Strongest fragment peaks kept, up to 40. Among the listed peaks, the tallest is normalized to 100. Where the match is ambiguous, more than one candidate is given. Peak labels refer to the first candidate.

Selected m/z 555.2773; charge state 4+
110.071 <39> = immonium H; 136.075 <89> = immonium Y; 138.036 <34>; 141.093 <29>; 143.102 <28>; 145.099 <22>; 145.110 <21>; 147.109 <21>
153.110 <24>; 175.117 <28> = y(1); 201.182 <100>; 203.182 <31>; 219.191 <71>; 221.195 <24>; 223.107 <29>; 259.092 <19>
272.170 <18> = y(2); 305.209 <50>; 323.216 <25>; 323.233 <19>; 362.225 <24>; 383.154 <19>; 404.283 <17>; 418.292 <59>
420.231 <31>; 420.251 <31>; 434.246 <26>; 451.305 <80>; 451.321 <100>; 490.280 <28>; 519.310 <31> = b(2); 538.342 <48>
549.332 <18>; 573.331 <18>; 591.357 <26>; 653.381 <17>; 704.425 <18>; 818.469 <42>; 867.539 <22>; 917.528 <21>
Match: (+304.21)-DVFFYQADDQHYIPR
Estimated confidence: possible
Also possible: none

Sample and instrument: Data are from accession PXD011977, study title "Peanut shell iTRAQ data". The sample material stems from Arachis hypogaea. Experimental condition: run type: fraction series; material: shell; extract: high-pH reversed-phase peptide fraction; itraq channels: mixed treatment conditions. Protease for the digest: trypsin. Instrument: TripleTOF 5600.